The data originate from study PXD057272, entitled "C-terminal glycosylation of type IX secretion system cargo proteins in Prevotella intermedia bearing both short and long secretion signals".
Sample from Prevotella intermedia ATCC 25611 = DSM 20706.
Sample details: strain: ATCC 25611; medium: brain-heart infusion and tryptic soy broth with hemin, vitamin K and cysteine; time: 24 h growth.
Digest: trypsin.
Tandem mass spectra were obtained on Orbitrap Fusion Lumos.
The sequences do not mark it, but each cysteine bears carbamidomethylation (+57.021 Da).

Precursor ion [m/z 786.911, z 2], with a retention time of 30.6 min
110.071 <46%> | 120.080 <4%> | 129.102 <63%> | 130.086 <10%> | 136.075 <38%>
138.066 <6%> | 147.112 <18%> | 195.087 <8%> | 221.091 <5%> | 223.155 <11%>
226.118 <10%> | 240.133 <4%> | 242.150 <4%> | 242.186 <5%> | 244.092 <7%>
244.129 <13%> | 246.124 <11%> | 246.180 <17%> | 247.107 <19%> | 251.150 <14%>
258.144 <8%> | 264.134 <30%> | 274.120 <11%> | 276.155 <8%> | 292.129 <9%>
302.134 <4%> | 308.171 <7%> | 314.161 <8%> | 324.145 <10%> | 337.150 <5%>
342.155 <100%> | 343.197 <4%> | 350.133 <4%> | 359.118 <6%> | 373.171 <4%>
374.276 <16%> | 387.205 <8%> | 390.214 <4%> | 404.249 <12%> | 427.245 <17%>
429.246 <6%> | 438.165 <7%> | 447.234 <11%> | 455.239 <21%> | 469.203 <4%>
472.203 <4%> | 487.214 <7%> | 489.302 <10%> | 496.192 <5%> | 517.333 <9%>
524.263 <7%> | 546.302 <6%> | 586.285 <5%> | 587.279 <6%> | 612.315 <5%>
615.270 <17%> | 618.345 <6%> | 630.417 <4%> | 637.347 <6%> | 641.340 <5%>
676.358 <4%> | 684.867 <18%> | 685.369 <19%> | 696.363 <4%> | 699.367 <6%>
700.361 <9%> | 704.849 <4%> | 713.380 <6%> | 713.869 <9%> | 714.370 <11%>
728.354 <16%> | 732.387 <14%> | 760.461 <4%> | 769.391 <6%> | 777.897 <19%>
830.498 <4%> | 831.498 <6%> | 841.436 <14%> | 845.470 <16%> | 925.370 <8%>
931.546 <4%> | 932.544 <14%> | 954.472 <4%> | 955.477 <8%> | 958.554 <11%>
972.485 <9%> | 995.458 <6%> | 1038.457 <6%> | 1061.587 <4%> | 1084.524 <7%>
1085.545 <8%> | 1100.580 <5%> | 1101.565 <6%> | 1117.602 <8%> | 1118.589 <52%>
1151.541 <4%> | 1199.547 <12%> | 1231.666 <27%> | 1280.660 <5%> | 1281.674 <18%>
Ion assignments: 342.155: b3 | 129.102: y1-H2O | 1118.589: y9 | 110.071: imm. H | 1231.666: y10 | 455.239: b4 | 685.369: y11 2+ 13C | 147.112: y1 | 684.867: y11 2+ | 427.245: a4 | 246.180: y2 | 615.270: b5 | 374.276: y3 | 728.354: b6 | 845.470: y7 | 841.436: b7 | 251.150: int(HL) | 732.387: y6 | 244.129: int(DK) | 1199.547: b10 | 223.155: int(HL-CO) | 958.554: y8 | 714.370: y6-H2O | 274.120: int(LC) | 324.145: b3-H2O | 489.302: y4 | 130.086: y1-NH3 | 700.361: a6 | 195.087: int(GH) | 314.161: a3 | 955.477: b8 | 387.205: int(LCL) | 244.092: int(NE) | 524.263: int(HLCL) | 487.214: int(NEDK) | 1084.524: b9 | 308.171: int(GHL) | 359.118: int(NED) | 587.279: a5 | 1101.565: y9-NH3 | 713.380: y12 2+ | 618.345: y5 | 1100.580: y9-H2O | 704.849: b12-H2O 2+ | 120.080: imm. F | 676.358: y11-NH3 2+ | 472.203: int(LNED) | 373.171: int(EDK) | 343.197: int(DKV)
Best hit: FGHLCLLNEDKVK (confidence 99%)
Share of listed intensity explained: 64%
Bonds covered: 12 of 12
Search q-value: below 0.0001
Precursor neutral mass: 1571.807 Da
Stretches of unproven order: none
Further peaks fit a co-eluting peptide: QYYGETAEILKEK/2 at m/z 786.40, with 276.155: y2 | 292.129: b2 | 404.249: y3 | 517.333: y4 | 630.417: y5 | 830.498: y7 | 931.546: y8 | 1117.602: y10